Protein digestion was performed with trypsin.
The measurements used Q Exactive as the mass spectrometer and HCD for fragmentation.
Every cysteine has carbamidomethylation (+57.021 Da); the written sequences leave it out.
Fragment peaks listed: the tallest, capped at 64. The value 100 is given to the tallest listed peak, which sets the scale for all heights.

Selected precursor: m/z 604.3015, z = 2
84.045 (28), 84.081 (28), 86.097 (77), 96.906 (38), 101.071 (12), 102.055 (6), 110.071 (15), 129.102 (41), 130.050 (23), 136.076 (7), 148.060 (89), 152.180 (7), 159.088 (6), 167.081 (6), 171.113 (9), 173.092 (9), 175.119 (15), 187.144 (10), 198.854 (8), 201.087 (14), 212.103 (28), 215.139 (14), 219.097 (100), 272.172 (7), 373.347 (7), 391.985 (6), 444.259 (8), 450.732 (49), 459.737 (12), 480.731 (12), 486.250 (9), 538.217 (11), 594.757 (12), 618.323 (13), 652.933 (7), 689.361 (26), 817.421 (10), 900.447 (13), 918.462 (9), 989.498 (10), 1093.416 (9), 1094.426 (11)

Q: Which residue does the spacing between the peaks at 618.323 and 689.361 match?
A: A difference of 71.038 is observed; it matches alanine (A), residue mass 71.037.

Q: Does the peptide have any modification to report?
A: No, none.

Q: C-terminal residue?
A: E, that is, glutamate.

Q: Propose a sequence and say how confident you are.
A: KGTPYAAQTAAE [very strong]

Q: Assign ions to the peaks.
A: 84.045 -> Imm-E-H2O | 84.081 -> Imm-K-NH3 | 101.071 -> Imm-Q | 102.055 -> Imm-E | 130.050 -> y1-H2O | 136.076 -> Imm-Y | 148.060 -> y1 | 173.092 -> int. TA | 201.087 -> y2-H2O | 219.097 -> y2 | 450.732 -> b9-H2O++ | 459.737 -> b9++ | 486.250 -> b10-H2O++ | 618.323 -> b6 | 689.361 -> b7 | 817.421 -> b8 | 900.447 -> b9-H2O | 918.462 -> b9 | 989.498 -> b10